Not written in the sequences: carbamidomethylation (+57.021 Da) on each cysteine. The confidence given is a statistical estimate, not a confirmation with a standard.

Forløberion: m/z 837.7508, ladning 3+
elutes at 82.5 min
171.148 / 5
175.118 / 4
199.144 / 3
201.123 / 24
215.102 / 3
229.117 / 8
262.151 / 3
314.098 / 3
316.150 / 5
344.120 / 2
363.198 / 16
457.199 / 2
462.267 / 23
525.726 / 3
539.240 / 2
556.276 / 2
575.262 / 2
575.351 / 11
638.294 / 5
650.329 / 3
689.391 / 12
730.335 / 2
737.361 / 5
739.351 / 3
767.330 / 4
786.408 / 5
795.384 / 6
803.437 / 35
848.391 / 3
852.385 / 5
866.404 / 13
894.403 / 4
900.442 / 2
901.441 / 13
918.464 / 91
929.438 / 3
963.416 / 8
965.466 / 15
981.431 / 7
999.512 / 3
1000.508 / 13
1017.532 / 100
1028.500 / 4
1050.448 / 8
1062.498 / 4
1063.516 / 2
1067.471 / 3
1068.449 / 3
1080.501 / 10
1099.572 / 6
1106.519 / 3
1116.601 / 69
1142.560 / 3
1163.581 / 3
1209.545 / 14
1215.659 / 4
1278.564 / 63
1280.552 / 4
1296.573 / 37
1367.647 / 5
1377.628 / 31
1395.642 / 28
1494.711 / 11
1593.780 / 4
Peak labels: 175.118 [y1 +R] | 262.151 [y2 +S] | 363.198 [y3 +T] | 462.267 [y4 +V] | 575.351 [y5 +I] | 689.391 [y6 +N] | 803.437 [y7 +N] | 918.464 [y8 +D] | 1017.532 [y9 +V] | 1116.601 [y10 +V] | 1215.659 [y11 +V] | 229.117 [b2 +DL] | 316.150 [b3 +S] | 767.330 [b8] | 866.404 [b9 +V] | 965.466 [b10 +V] | 1080.501 [b11 +D] | 1209.545 [b12 +E] | 1296.573 [b13 +S] | 1395.642 [b14 +V] | 1494.711 [b15 +V] | 1593.780 [b16 +V] | 786.408 [y7-NH3] | 900.442 [y8-H2O] | 901.441 [y8-NH3] | 999.512 [y9-H2O] | 1000.508 [y9-NH3] | 1099.572 [y10-NH3] | 848.391 [b9-H2O] | 1062.498 [b11-H2O] | 1278.564 [b13-H2O] | 1377.628 [b14-H2O] | 739.351 [b15-NH3++] | 201.123 [a2] | 1367.647 [a14] | 171.148 [int VV-CO] | 199.144 [int VV] | 215.102 [int VD] | 344.120 [int DNN]
Assignment: DLSN(deam)AGAHVVDESVVVDNNIVTSR
Chance of being right: 90%
Mods: deamidation on N4
Elemental formula: C104H171N31O41
Theoretical neutral mass: 2510.2249 Da
Explained intensity: 88%
Bonds covered: 18 of 23
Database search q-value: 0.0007
Protein match: Uncharacterized protein SAV1875 (SAV1875, P0A0K0)
Residues: 131-154

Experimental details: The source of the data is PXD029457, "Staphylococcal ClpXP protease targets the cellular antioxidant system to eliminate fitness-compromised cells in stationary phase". Species: Staphylococcus aureus. Protein digestion was performed with trypsin. The spectra were recorded on Orbitrap Fusion Lumos.